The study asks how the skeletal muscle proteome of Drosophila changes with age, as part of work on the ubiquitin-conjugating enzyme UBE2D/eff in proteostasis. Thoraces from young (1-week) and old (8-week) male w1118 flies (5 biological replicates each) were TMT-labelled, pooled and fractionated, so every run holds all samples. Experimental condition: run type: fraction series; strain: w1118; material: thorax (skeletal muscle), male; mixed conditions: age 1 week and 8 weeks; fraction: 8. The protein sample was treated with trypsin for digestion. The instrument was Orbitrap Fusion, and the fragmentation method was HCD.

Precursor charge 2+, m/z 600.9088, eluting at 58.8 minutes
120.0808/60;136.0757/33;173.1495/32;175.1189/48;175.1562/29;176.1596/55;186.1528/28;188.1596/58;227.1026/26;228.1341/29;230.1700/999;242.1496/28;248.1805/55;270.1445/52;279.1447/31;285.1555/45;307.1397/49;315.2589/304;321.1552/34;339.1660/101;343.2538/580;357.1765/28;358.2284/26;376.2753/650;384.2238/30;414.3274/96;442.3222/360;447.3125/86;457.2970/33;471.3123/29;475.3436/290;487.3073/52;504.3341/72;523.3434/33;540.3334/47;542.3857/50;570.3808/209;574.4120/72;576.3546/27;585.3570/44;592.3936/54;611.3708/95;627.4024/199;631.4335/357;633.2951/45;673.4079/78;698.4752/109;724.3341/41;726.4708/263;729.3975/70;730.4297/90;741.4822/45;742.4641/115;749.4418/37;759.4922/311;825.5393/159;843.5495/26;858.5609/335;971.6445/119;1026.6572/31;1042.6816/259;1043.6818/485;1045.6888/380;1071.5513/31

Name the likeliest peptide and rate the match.
  [TMT6plex]-LVQGVVK[TMT6plex]: 0.99

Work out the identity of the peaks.
228.1341: int(VQ), 230.1700: cleaved tag, 285.1555: int(VQG), 315.2589: a(1), 343.2538: b(1), 376.2753: y(1), 384.2238: int(VQGV), 414.3274: a(2), 442.3222: b(2), 475.3436: y(2), 542.3857: a(3), 570.3808: b(3), 574.4120: y(3), 592.3936: p-NH3 2+, 627.4024: b(4), 631.4335: y(4), 698.4752: a(5), 726.4708: b(5), 742.4641: y(5)-NH3, 759.4922: y(5), 825.5393: b(6), 858.5609: y(6)

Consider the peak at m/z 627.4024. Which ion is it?
Peak at m/z 627.4024, assigned b(4): the first 4 residues (LVQG), charge 1+.

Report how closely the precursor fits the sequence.
The error is +1.9 ppm, given a calculated m/z of 600.9076.

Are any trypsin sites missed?
None present.